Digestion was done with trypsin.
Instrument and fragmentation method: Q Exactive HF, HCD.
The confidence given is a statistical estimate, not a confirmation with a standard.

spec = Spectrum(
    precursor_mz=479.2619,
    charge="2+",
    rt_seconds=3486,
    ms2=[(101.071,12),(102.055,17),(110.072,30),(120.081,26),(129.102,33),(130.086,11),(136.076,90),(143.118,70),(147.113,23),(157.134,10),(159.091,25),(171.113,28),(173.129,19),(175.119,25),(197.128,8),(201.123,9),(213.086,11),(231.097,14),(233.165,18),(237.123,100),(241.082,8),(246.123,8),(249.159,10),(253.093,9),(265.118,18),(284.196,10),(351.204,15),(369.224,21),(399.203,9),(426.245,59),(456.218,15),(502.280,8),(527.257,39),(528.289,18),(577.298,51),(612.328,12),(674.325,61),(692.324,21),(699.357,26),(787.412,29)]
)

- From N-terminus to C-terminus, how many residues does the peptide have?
  The peptide has 9 residues.

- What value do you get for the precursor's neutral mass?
  The calculation (m/z − 1.00728) × 2 returns 956.509 Da.

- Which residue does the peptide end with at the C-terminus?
  It is lysine (K).

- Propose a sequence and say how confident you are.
  GIIFAGHDK
Reliability: very high, 99%

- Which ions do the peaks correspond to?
  y1 = 147.113, y3 = 399.203, y4 = 456.218, y5 = 527.257, y6 = 674.325, y7 = 787.412, b2 = 171.113, b3 = 284.196, y1-H2O = 129.102, y1-NH3 = 130.086, a2 = 143.118, imm. H = 110.072, imm. F = 120.081